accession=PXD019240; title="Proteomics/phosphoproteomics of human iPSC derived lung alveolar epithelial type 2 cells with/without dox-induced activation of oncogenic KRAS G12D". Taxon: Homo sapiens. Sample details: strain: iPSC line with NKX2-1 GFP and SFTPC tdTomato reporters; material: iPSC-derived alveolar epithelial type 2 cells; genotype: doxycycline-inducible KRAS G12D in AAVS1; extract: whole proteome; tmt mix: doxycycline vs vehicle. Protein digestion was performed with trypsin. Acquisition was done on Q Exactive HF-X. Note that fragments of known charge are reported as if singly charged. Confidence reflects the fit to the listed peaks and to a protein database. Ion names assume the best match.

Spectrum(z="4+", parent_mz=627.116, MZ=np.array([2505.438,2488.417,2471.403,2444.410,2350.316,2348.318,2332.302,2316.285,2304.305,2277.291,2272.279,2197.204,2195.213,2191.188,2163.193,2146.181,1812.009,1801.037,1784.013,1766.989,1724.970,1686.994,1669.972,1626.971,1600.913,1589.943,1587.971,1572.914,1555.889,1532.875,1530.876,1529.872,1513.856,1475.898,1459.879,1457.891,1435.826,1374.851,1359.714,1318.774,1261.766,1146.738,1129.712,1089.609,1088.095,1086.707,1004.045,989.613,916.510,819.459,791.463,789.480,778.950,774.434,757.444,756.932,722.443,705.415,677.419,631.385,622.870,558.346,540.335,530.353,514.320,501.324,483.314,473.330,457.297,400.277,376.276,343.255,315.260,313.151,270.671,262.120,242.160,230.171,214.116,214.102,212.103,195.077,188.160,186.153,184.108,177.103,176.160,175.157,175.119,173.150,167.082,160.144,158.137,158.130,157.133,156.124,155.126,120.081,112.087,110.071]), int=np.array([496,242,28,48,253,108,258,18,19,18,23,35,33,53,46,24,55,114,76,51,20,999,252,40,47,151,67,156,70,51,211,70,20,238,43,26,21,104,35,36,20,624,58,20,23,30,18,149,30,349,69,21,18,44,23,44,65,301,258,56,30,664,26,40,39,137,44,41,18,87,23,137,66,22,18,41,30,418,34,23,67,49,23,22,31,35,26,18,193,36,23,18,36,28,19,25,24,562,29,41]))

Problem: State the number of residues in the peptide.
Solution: The peptide has 16 residues.

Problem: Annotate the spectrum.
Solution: 175.119 (y_1 +R), 789.480 (y_4 +QK(+229.16)E), 1146.738 (y_5 +K(+229.16)), 1261.766 (y_6 +D), 631.385 (y_6++), 1374.851 (y_7 +L), 1475.898 (y_8 +T), 1589.943 (y_9 +N), 1686.994 (y_10 +P), 1801.037 (y_11 +N), 2163.193 (y_15), 343.255 (b_1 +(+229.16)-L), 400.277 (b_2 +G), 501.324 (b_3 +T), 558.346 (b_4 +G), 705.415 (b_5 +F), 819.459 (b_6 +N), 916.510 (b_7 +P), 1359.714 (b_11), 1129.712 (y_5-NH3), 1457.891 (y_8-H2O), 1572.914 (y_9-NH3), 1669.972 (y_10-NH3), 1784.013 (y_11-NH3), 2146.181 (y_15-NH3), 483.314 (b_3-H2O), 540.335 (b_4-H2O), 315.260 (a_1), 473.330 (a_3), 530.353 (a_4), 677.419 (a_5), 791.463 (a_6), 2505.438 (parent), 184.108 (int(NP-CO)), 212.103 (int(NP)), 262.120 (int(FN)), 313.151 (int(PNT)), 112.087 (imm R-NH3), 120.081 (imm F), 230.171 (intact tag)

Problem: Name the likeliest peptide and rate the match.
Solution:
* (+229.16)-LGTGFNPNTLDK(+229.16)QK(+229.16)ER [99%]

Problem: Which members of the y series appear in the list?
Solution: y1, y4, y5, y6, y7, y8, y9, y10, y11 and y15.